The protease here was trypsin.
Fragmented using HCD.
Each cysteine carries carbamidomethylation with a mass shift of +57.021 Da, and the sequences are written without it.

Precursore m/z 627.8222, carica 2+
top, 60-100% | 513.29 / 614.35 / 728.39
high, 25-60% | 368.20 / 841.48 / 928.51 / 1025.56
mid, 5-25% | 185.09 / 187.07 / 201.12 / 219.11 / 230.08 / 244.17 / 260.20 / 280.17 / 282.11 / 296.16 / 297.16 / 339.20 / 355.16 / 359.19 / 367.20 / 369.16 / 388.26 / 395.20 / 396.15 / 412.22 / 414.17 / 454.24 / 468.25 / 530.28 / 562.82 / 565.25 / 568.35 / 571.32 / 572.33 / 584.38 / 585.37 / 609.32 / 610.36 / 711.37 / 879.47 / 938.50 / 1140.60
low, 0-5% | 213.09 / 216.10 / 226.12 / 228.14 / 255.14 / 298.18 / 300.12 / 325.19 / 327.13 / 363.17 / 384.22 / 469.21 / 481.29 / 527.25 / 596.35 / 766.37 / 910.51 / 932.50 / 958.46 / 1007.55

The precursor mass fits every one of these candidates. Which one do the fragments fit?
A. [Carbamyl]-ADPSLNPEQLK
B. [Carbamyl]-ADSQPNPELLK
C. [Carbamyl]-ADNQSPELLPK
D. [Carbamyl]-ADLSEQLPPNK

A
For the b and y ions, the match counts are 12 for A, 5 for B, 5 for C and 5 for D.

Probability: 99%
Explained peaks: {"185.09": "int. PS", "201.12": "int. SL", "213.09": "int. DP", "228.14": "int. LN", "230.08": "b2", "260.20": "y2", "280.17": "int. PSL-H2O", "282.11": "int. DPS-H2O", "298.18": "int. PSL", "300.12": "int. DPS", "327.13": "b3", "355.16": "int. PEQ", "388.26": "y3", "396.15": "b4-H2O", "412.22": "int. PSLN", "468.25": "int. PEQL", "513.29": "y9 2+", "527.25": "b5", "596.35": "y5-H2O", "614.35": "y5", "711.37": "y6-NH3", "728.39": "y6", "841.48": "y7", "910.51": "y8-H2O", "928.51": "y8", "1007.55": "y9-H2O", "1025.56": "y9", "1140.60": "y10"}